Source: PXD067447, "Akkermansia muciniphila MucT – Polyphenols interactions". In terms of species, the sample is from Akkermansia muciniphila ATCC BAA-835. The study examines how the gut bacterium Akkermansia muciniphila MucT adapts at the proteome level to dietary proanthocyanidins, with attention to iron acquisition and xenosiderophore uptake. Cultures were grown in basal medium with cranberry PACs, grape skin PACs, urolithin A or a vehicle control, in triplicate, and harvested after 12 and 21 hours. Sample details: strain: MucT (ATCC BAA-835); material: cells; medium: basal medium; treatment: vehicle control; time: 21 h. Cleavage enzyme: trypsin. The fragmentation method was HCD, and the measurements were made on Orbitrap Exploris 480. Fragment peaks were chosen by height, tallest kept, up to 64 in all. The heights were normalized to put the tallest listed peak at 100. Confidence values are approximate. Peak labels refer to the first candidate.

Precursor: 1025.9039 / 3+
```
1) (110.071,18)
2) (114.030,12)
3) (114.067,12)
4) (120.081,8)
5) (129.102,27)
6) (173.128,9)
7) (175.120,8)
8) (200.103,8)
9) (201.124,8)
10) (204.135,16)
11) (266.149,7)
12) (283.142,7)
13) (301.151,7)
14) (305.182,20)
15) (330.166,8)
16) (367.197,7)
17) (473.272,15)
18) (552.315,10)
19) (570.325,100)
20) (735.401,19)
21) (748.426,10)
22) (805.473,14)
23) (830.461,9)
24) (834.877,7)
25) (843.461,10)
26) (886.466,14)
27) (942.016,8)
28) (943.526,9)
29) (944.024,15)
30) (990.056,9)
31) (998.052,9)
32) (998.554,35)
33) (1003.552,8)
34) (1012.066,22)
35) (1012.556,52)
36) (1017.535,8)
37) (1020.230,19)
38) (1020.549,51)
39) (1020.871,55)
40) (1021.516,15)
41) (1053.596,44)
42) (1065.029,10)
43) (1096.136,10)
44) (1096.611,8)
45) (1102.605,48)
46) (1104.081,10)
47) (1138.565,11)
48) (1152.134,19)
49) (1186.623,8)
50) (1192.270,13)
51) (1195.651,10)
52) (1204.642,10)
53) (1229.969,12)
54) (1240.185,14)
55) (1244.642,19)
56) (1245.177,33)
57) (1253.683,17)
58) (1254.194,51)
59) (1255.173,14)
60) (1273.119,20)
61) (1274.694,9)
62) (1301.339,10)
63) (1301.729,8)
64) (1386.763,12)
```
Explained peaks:
- y2, 204.135
- y3, 305.182
- y5, 473.272
- y6, 570.325
- y9, 843.461
- y11, 1053.596
- b2, 201.124
- b3, 330.166
- b13^2, 748.426
- b16^2, 943.526
- b17^2, 1012.066
- b22^2, 1253.683
- y1-H2O, 129.102
- y6-H2O, 552.315
- b17-NH3^2, 1003.552
- b20-NH3^2, 1152.134
- b21-NH3^2, 1195.651
- b22-NH3^2, 1245.177
- a2, 173.128
- parent-NH3^3, 1020.230
- internal-PPA, 266.149
- internal-PPAT, 367.197
- imm. H, 110.071
- b16^2 M+1, 944.024
Peptide call: SLEAKLEDIRNLLIYNHPISSVPPATGK
Confidence: 90%
Modified residues: none; Molecular formula: C138H227N37O42; Monoisotopic mass: 3074.6764 Da; Cleavages seen: 10 of 27; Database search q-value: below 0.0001; From protein: LicD family protein (Amuc_1746, B2UMK8); Residues: 37-64; Observed mass: 3074.690 Da; Order not fixed by the main ion series: S1-L2, A4-L13, I14-N16, P18-I19, S20-V22, P24-A25, G27-K28